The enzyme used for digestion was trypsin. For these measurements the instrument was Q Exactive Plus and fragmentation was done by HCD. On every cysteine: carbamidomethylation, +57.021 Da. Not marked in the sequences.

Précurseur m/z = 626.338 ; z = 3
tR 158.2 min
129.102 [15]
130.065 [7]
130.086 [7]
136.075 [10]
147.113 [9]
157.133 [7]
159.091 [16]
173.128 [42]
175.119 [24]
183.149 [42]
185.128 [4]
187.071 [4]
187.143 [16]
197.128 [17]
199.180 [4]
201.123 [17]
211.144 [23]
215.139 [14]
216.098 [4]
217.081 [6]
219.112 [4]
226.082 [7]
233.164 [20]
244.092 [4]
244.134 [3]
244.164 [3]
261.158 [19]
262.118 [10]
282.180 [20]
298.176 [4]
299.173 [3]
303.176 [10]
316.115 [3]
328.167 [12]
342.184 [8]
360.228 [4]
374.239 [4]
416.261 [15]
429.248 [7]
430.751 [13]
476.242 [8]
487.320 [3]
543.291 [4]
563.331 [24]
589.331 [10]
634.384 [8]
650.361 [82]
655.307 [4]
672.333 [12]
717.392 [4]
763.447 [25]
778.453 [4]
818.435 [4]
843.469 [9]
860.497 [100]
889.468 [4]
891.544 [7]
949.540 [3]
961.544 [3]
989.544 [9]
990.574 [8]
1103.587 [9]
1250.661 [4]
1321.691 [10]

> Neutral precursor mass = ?
First m/z − 1.00728, then × 3: 1875.992 Da.

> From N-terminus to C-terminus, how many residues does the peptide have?
Peptide length = 16 residues.

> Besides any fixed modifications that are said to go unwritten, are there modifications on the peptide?
Negative.

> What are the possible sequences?
* ITMPIAFNEPLSFLQR 99%

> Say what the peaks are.
157.133: internal-IA-CO | 173.128: internal-LS-CO | 175.119: y1 | 183.149: internal-PI-CO | 185.128: internal-IA | 187.143: a2 | 197.128: b2-H2O | 201.123: internal-LS | 211.144: internal-PI | 215.139: b2 | 216.098: internal-NE-CO | 219.112: internal-AF | 226.082: internal-NE-H2O | 233.164: internal-FL-CO | 244.092: internal-NE | 261.158: internal-FL | 262.118: internal-FN | 282.180: internal-PIA | 298.176: internal-PLS | 303.176: y2 | 328.167: b3-H2O | 342.184: internal-MPI | 416.261: y3 | 429.248: internal-PIAF | 430.751: y7 2+ | 543.291: y9-H2O 2+ | 563.331: y4 | 650.361: y5 | 672.333: internal-PIAFNE | 763.447: y6 | 843.469: y7-NH3 | 860.497: y7 | 989.544: y8 | 1103.587: y9 | 1250.661: y10 | 1321.691: y11

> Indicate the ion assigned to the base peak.
Identity of m/z 860.497: y7 - the last 7 residues (PLSFLQR), charge 1+.

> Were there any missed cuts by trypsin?
Count: 0.

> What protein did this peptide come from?
Oxysterol-binding protein-related protein 2 (Osbpl2, Q8BX94), residues 91 to 106.